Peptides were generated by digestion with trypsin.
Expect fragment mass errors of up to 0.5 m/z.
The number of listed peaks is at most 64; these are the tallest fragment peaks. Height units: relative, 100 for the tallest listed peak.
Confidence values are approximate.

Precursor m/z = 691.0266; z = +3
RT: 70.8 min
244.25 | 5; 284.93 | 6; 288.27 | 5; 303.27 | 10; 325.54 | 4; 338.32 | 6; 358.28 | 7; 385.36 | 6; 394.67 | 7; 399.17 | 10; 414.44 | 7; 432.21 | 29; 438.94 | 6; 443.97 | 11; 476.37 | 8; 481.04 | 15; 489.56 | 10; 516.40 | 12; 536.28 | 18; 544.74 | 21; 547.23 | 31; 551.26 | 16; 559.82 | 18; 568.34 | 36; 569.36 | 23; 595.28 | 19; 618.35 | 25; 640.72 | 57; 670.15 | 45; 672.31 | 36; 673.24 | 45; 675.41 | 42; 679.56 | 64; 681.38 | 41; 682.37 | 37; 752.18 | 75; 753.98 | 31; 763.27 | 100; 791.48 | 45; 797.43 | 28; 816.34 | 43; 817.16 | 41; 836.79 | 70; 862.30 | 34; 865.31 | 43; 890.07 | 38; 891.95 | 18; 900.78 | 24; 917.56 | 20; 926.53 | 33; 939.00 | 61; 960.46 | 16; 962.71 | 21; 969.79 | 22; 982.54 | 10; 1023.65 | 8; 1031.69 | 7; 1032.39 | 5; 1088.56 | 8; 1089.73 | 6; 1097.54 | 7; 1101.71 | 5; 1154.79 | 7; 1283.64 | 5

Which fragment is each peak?
303.27 is y3, 432.21 is y4, 547.23 is y5, 675.41 is y6, 338.32 is y6++, 394.67 is y7++, 917.56 is y8, 1031.69 is y9, 516.40 is y9++, 559.82 is y10++, 595.28 is y11++, 752.18 is y14++, 816.34 is y15++, 544.74 is y15+++, 385.36 is b7++, 1154.79 is b11, 1283.64 is b12, 763.27 is b14++, 753.98 is b14-H2O++

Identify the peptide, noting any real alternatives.
(-17.03)-QSLKELSLASNELKDEGAR
Certainty: 0.99

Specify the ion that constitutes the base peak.
The annotation at m/z 763.27 is b14++, which stands for the first 14 residues (QSLKELSLASNELK), charge 2+.

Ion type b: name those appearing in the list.
b7, b11, b12 and b14.